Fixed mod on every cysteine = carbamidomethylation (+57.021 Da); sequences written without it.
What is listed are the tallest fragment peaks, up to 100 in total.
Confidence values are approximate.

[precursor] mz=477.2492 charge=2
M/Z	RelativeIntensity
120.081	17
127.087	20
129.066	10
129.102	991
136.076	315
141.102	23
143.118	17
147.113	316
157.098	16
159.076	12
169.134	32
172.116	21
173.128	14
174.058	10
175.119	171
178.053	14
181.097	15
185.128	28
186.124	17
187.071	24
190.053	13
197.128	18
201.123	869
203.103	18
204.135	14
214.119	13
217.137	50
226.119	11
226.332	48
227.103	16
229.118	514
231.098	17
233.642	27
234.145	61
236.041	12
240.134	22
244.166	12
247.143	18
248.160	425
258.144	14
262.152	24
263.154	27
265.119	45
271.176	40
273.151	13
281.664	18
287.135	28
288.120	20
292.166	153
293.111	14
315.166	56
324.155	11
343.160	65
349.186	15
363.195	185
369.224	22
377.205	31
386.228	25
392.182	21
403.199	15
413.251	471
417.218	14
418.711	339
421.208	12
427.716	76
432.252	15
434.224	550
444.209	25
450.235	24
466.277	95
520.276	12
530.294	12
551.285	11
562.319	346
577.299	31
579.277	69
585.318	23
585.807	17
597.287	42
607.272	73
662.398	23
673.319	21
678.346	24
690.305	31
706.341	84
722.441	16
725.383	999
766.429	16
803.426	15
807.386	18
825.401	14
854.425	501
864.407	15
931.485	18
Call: EYVSQVTK
Estimated confidence: tentative
Alternative assignments: nothing close
Neutral mass: 952.484 Da
Peak labels: y1 (147.113) | y2 (248.160) | y5 (562.319) | y5 2+ (281.664) | b2 (293.111) | b3 (392.182) | b5 (607.272) | b6 (706.341) | b7 (807.386) | y1-H2O (129.102) | y5-NH3 2+ (273.151) | a2 (265.119) | a5 (579.277) | a6 (678.346) | imm(Y) (136.076)

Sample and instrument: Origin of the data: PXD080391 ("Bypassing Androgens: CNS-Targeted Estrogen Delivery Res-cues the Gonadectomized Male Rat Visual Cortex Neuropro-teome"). Derived from Rattus norvegicus. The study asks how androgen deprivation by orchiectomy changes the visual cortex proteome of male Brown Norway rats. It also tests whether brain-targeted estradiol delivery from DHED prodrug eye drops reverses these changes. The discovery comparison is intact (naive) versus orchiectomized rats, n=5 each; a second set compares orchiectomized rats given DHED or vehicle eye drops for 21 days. The sample: strain: Brown Norway; material: visual cortex. The protein sample was treated with trypsin for digestion. Instrument for these spectra: Orbitrap Exploris 480.